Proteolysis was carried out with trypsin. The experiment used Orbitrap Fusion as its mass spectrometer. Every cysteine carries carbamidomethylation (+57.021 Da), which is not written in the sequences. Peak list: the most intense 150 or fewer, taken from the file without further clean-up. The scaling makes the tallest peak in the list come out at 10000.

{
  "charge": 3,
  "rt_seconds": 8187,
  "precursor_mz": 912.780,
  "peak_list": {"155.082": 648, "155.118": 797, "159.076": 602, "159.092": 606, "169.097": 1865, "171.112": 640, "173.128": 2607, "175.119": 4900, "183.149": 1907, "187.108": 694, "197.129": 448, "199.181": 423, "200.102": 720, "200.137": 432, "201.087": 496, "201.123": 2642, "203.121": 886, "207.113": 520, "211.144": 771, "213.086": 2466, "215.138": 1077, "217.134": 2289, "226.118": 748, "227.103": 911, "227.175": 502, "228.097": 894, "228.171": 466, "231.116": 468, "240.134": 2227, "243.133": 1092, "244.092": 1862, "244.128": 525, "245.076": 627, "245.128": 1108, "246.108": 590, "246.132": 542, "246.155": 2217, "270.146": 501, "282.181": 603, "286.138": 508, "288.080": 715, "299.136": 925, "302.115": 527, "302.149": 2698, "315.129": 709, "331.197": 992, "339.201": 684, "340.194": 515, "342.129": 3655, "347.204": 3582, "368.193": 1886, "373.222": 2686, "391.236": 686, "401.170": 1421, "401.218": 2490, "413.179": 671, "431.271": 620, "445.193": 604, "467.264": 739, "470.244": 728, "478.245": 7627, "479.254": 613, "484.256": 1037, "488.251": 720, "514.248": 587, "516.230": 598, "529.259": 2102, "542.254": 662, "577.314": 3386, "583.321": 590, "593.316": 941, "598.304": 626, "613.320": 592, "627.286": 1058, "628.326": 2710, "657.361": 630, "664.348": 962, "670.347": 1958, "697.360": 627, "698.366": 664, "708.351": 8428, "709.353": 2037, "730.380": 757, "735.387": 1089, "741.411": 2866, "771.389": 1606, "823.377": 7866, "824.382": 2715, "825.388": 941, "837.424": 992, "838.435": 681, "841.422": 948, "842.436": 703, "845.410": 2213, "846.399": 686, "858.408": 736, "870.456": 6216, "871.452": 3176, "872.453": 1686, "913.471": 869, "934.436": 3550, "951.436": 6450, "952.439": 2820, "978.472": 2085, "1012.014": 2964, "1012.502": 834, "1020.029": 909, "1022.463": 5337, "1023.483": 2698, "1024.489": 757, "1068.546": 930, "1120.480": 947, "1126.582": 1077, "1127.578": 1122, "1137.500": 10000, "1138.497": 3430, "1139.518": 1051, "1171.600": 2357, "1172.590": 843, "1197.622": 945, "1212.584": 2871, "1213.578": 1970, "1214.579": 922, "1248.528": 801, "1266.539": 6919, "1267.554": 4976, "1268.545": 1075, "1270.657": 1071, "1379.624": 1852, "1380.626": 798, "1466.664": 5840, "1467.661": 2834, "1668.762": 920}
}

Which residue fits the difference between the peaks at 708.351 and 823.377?
Spacing 115.026 -> aspartate (D), residue mass 115.027.

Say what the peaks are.
1137.500 [y10] | 708.351 [y6] | 823.377 [y7] | 478.245 [y4] | 1266.539 [y11] | 951.436 [y8] | 870.456 [b8] | 1466.664 [y13] | 1022.463 [y9] | 175.119 [y1] | 347.204 [y3] | 1138.497 [y10 13C] | 577.314 [y5] | 871.452 [b8 13C] | 741.411 [b7] | 1467.661 [y13 13C] | 952.439 [y8 13C] | 824.382 [y7 13C] | 628.326 [b6] | 302.149 [int(PFG)] | 201.123 [int(SL)] | 173.128 [int(SL-28)] | 401.218 [int(PFGV)] | 1171.600 [b11] | 217.134 [int(PF-28)] | 246.155 [y2] | 709.353 [y6 13C] | 670.347 [b13-18^2] | 169.097 [int(VS-18)] | 244.092 [int(QD)] | 1379.624 [y12] | 872.453 [b8 13C2] | 245.128 [int(PF)] | 243.133 [int(LE)] | 215.138 [int(LE-28)] | 1270.657 [b12] | 484.256 [b9^2] | 1120.480 [y10-17] | 825.388 [y7 13C2] | 227.103 [int(EP)] | 203.121 [int(MV-28)] | 1248.528 [y11-18] | 1380.626 [y12 13C] | 211.144 [b2-17] | 200.102 [int(AQ)] | 488.251 [int(PFGVS)] | 288.080 [int(DDG)] | 315.129 [int(DAQ)] | 187.108 [int(VS)] | 171.112 [int(GI)] | 245.076 [int(ED)] | 445.193 [int(SLED)] | 244.128 [int(KD)] | 286.138 [int(DGI)] | 227.175 [int(IL)] | 231.116 [int(MV)] | 228.171 [b2] | 199.181 [int(IL-28)]

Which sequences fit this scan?
VKDDGILEPFGVSLEDAQDMVMTAR (0.99)

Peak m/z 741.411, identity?
Identity of m/z 741.411: b7 - the first 7 residues (VKDDGIL), charge 1+.

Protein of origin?
Transcription termination/antitermination protein NusA (nusA, Q5LWL2, Ruegeria pomeroyi), residues 486 to 510.

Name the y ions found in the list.
y1, y2, y3, y4, y5, y6, y7, y8, y9, y10, y11, y12 and y13.